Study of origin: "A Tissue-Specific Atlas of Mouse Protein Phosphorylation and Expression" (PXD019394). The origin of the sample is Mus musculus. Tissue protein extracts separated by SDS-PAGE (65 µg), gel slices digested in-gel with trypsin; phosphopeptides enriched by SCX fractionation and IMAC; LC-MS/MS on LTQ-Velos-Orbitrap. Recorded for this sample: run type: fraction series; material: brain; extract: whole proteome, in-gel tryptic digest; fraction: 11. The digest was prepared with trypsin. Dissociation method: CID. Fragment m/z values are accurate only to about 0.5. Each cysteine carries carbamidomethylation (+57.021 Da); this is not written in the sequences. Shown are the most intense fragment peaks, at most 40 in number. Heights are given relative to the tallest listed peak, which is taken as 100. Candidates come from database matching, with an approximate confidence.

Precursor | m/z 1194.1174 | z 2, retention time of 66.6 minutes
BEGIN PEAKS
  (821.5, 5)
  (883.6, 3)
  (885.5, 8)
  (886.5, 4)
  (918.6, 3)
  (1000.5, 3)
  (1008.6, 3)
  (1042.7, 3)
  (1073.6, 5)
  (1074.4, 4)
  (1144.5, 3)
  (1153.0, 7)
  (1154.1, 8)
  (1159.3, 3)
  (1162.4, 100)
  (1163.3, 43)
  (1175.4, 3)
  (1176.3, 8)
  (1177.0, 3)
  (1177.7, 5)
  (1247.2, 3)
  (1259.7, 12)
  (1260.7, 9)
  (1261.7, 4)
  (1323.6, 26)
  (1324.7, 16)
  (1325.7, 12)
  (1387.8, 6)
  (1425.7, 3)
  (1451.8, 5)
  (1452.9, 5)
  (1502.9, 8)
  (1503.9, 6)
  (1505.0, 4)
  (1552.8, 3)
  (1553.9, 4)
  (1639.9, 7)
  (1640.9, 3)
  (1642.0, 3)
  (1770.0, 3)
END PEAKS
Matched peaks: y7 at 885.5 | y8 +D at 1000.5 | y11 +PII at 1323.6 | y12 +K at 1451.8 | y13 +T at 1552.8 | y14 +S at 1639.9 | y18++ at 1073.6 | b12 at 1387.8 | b13 +D at 1502.9 | b8-H2O at 918.6 | y7 iso1 at 886.5 | y11 iso1 at 1324.7 | y12 iso1 at 1452.9 | b13 iso1 at 1503.9 | y13 iso1 at 1553.9 | y14 iso1 at 1640.9
Proposed peptide: IQTYLESTKPIIDLYEEM[Oxidation]GK [very likely]
Mods: oxidation on M18 | Monoisotopic mass: 2386.1978 Da | Precursor mass error: +9.4 ppm | Intensity explained: 31% | Backbone bonds with an ion: 7 of 19 | Organism: Mus musculus | Precursor neutral mass: 2386.220 Da | Stretches of unproven order: I1-Q2, T3-E6, P10-I12, L14-K20